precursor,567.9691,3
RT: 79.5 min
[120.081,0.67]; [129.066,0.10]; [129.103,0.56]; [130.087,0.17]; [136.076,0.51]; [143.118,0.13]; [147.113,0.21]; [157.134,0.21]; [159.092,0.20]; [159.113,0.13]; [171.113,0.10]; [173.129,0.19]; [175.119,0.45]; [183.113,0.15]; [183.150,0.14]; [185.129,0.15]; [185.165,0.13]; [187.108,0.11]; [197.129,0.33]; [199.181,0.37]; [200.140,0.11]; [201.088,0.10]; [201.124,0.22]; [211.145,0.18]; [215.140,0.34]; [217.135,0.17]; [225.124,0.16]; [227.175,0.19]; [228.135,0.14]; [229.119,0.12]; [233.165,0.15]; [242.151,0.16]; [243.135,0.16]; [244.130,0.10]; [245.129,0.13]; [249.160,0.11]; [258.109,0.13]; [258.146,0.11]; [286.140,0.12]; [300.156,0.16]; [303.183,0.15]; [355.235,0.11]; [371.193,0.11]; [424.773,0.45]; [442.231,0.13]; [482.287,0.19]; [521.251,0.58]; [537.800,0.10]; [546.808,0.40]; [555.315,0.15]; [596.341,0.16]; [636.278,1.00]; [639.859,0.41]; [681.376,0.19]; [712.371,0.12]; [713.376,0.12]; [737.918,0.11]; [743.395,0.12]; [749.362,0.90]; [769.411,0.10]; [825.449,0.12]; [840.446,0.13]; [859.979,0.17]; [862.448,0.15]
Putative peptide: ILQEAVDALLDNTMR
Match probability: 99%
Modified residues: none; Elemental formula: C72H124N20O25S; Calculated mass: 1700.8767 Da; Mass error: +5.1 ppm; Matched intensity: 33%; Bonds covered: 9 of 14
Peak annotations: 175.119 = y1; 199.181 = a2; 227.175 = b2; 286.140 = int(AVD); 300.156 = int(EAV); 355.235 = b3; 371.193 = int(LQE); 442.231 = int(LQEA); 521.251 = y4; 555.315 = b5; 636.278 = y5; 749.362 = y6; 769.411 = b7; 840.446 = b8; 862.448 = y7

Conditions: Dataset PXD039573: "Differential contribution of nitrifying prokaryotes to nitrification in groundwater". Sample conditions: material: groundwater filter biomass (0.2 µm); setting: karstic carbonate rock aquifer groundwater; extract: phenol-chloroform protein extract, in-gel tryptic digest. The protease used was trypsin. Precursors were fragmented using HCD; instrument: Q Exactive HF.